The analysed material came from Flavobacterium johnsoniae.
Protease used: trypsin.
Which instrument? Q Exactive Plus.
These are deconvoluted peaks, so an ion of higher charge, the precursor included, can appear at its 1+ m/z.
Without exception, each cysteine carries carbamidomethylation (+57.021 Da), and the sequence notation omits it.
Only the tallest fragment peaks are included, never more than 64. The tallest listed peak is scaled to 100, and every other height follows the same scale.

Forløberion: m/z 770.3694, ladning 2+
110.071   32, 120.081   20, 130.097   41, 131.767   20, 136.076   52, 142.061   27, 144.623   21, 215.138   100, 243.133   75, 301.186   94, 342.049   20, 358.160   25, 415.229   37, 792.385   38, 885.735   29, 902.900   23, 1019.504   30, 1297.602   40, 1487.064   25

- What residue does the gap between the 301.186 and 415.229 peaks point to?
  A residue mass of 114.043, that of asparagine (N), matches the observed gap of 114.043.

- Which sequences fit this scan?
  LEDYNIDYVNPGK
Reliability: confident, 99%

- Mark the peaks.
  - a2, 215.138
- y3, 301.186
- b2, 243.133
- immonium Y, 136.076
- y11, 1297.602
- y7, 792.385
- y4, 415.229
- y9, 1019.504
- b3, 358.160

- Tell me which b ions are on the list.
  b2 and b3.

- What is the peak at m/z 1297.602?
  Ion: y11. m/z: 1297.602. Corresponds to the last 11 residues (DYNIDYVNPGK), charge 1+.

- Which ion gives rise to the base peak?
  That's a2 at m/z 215.138, in other words the first 2 residues (LE), charge 1+, minus CO.

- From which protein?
  Glycosyl hydrolase family 88 (BKM63_20780, A0A1J7CE51), residues 112 to 124; it is shared, with other genes numbering 1.